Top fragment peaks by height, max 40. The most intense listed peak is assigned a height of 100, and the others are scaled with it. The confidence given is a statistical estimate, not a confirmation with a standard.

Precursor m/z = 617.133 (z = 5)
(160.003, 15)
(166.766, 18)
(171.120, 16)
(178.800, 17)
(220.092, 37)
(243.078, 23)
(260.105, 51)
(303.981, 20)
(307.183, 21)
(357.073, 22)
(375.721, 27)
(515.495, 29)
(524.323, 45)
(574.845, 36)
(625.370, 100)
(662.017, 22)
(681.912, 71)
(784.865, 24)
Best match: EAALYAEQC[Carbamidomethyl]KDVDIIITTALIPGRPAPR
Match confidence: tentative
Ion assignments:
* 375.72 = y7^2
* 524.32 = y10^2
* 574.85 = y11^2
* 625.37 = y12^2
* 681.91 = y13^2

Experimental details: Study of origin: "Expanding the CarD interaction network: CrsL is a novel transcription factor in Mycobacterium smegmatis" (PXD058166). The biological source of the sample is Mycolicibacterium smegmatis. Recorded for this sample: material: cells; genotype: ApeB-FLAG; treatment: anhydrotetracycline induction; dose: 10 ng/mL anhydrotetracycline; time: stationary phase (24 h); medium: Middlebrook 7H9 with 0.2% glycerol and 0.05% Tween 80; extract: anti-FLAG immunoprecipitation eluate. The digest was prepared with trypsin. Recorded with HCD fragmentation (instrument: Orbitrap Fusion Lumos).